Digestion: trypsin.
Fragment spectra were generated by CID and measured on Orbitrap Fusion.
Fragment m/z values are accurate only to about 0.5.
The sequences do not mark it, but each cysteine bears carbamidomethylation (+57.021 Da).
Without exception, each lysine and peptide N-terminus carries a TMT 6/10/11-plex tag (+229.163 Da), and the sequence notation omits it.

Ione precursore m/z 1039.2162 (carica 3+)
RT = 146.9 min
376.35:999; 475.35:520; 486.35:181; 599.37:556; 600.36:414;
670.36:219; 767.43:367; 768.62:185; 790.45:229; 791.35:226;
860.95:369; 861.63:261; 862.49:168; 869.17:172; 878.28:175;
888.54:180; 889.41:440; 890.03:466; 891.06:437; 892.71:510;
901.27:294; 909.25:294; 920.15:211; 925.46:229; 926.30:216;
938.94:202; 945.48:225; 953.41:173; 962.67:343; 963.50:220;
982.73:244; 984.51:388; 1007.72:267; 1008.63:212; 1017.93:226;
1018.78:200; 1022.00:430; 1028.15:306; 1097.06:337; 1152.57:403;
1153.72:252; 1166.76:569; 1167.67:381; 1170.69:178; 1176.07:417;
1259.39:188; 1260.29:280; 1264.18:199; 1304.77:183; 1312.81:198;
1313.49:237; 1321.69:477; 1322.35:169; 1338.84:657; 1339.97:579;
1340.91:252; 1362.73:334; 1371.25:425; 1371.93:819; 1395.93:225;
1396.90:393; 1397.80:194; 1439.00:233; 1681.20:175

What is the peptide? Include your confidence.
AQGLPATGINWGPWGDVGM(ox)ATSEVVK
Posterior probability: 99%

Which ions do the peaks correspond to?
376.35 = y_1 +K, 475.35 = y_2 +V, 790.45 = y_5 +SEV, 962.67 = y_7 +AT, 1166.76 = y_9 +GM(ox), 860.95 = y_14++, 889.41 = y_15++ +G, 982.73 = y_16++ +W, 1259.39 = y_22++, 486.35 = b_3 +AQG, 599.37 = b_4 +L, 767.43 = b_6 +PA, 925.46 = b_8 +TG, 1152.57 = b_10 +IN, 1338.84 = b_11 +W, 1395.93 = b_12 +G, 945.48 = y_7-NH3, 768.62 = b_6 13C, 963.50 = y_7 13C, 1153.72 = b_10 13C, 1167.67 = y_9 13C, 1339.97 = b_11 13C